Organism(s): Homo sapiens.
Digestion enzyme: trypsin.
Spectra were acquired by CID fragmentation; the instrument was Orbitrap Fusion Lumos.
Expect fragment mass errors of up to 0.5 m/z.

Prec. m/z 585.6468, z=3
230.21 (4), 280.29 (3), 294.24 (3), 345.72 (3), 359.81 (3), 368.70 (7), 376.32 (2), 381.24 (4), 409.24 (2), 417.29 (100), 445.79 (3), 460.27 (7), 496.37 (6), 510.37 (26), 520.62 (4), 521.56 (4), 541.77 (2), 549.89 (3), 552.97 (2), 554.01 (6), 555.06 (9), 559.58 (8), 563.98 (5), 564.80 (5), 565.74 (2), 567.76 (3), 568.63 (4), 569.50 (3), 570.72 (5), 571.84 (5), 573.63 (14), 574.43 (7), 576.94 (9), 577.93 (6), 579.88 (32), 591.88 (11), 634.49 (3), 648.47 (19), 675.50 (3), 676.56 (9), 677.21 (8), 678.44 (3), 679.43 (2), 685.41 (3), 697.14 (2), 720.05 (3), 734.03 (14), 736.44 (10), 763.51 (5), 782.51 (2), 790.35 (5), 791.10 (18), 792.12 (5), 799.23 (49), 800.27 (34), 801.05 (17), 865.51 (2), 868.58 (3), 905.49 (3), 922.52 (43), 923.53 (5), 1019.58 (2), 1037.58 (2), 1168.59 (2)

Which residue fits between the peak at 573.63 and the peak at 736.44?
A gap of 162.81 fits tyrosine (Y), residue mass 163.06.

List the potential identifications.
(tmt)-K(tmt)MDGEYLGNNR - confident, 99%

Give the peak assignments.
y4 at 460.27 | y5 at 573.63 | y6 at 736.44 | y6(2+) at 368.70 | y7 at 865.51 | y8 at 922.52 | y9 at 1037.58 | y10 at 1168.59 | b3(2+) at 417.29 | b5 at 1019.58 | b6(2+) at 591.88 | b7(2+) at 648.47 | b8(2+) at 677.21 | b9(2+) at 734.03 | b10(2+) at 791.10 | a1 at 559.58 | b5(2+) or y9-H2O(2+) at 510.37 | p-H2O(3+) at 579.88 | y8 13C at 923.53

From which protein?
Msx2-interacting protein (SPEN, Q96T58), residues 495 to 505.